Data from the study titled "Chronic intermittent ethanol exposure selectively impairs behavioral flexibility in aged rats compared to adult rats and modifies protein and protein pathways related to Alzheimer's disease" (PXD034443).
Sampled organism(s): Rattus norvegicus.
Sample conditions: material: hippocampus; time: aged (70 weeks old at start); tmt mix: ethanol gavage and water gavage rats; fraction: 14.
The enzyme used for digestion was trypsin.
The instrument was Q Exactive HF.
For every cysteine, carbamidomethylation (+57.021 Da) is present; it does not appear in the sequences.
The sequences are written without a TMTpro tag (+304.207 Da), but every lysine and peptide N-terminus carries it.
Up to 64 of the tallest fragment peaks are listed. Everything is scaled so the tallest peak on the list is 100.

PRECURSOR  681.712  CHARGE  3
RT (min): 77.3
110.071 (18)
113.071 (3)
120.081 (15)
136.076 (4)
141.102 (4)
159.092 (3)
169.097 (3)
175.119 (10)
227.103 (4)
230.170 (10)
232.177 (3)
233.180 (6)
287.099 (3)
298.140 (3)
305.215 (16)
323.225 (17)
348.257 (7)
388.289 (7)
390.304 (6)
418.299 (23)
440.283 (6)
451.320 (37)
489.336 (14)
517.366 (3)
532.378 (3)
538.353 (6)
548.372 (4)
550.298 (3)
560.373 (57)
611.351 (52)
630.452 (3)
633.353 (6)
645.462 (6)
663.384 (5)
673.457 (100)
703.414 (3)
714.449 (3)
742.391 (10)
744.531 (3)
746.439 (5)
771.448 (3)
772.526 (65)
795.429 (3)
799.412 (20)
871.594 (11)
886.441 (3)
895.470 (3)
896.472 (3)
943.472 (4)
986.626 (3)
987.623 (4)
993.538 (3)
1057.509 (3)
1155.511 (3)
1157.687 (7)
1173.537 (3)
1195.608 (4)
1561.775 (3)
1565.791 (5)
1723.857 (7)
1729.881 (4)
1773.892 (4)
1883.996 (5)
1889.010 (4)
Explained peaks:
  451.320 y1
  611.351 y2
  742.391 y3
  799.412 y4
  886.441 y5
  943.472 y6
  1057.509 y7
  418.299 b1
  489.336 b2
  560.373 b3
  673.457 b4
  772.526 b5
  871.594 b6
  986.626 b7
  1157.687 b9
  1155.511 y8-NH3
  390.304 a1
  532.378 a3
  645.462 a4
  744.531 a5
  287.099 internal DNG
  305.215 tag ion
Candidate: IAALVVDNGSGMCK, probability 0.99
PTMs: only the fixed ones
Calculated mass: 2042.1150 Da
Bonds covered: 13 of 13
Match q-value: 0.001
From protein: Actin, cytoplasmic 1 (Actb, P60711)
Protein positions: 5-18
Peptide ends: one end was not made by the enzyme
Stretches of unproven order: none